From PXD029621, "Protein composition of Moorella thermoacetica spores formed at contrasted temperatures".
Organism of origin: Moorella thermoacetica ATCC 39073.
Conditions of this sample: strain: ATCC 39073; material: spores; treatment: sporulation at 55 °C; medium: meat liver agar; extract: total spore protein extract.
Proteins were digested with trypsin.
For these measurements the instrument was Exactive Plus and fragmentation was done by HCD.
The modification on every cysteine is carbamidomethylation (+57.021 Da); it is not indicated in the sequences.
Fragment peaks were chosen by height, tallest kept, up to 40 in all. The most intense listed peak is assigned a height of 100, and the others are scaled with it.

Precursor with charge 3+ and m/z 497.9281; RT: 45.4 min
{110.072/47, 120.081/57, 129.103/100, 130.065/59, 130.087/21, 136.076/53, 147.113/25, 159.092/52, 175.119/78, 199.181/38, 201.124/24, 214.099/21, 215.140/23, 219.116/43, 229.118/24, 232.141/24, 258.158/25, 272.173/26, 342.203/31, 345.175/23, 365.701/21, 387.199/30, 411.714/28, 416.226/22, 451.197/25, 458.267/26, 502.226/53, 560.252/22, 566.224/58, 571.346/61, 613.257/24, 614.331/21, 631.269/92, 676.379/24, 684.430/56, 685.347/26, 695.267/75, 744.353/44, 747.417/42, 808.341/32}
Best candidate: TKDLLLLEDEM[Oxidation]R, high, 99%
PTMs: oxidation on M11
Elemental formula: C63H110N16O23S
Error: -1.7 ppm
Bonds covered: 8 of 11
Observed mass: 1490.762 Da
Assignments: y1 175.12, y2-CH4SO 258.16, int. DLL 342.20, b3 345.18, y3-CH4SO 387.20, y3 451.20, b4 458.27, y4-CH4SO 502.23, y4 566.22, b5 571.35, y5-CH4SO 631.27, b6 684.43, y5 695.27, y6-CH4SO 744.35, y6 808.34